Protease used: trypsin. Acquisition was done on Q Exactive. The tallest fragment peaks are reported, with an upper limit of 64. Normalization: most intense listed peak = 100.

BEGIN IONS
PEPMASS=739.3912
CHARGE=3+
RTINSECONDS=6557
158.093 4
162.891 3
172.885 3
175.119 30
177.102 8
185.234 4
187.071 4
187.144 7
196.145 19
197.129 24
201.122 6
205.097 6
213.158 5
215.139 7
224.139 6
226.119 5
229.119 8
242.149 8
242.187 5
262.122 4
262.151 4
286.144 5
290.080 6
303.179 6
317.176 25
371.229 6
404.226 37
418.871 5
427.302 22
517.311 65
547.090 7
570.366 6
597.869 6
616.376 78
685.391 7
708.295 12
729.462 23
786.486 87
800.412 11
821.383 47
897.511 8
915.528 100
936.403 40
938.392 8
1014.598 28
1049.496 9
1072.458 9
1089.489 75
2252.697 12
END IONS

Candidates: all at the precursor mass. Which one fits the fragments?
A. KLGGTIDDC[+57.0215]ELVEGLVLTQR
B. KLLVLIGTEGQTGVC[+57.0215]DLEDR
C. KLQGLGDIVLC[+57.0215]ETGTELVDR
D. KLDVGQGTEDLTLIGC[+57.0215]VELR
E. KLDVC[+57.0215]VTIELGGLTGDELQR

A fits best. Ion types: b and y; matched: 14 for A, 2 for B, 2 for C, 2 for D and 3 for E.

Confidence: 0.99
Fragment ions: y1-NH3 158.093 | y1 175.119 | internal-EG 187.071 | internal-TI-CO 187.144 | internal-TI-H2O 197.129 | internal-ID-CO 201.122 | internal-LV 213.158 | internal-TI 215.139 | internal-ID 229.119 | b2 242.187 | internal-C[+57.0215]E 290.080 | y2 303.179 | y3 404.226 | y4 517.311 | b6 570.366 | y5 616.376 | b7 685.391 | y6 729.462 | y7 786.486 | b8 800.412 | y8-H2O 897.511 | y8 915.528 | y9 1014.598 | b10-NH3 1072.458 | b10 1089.489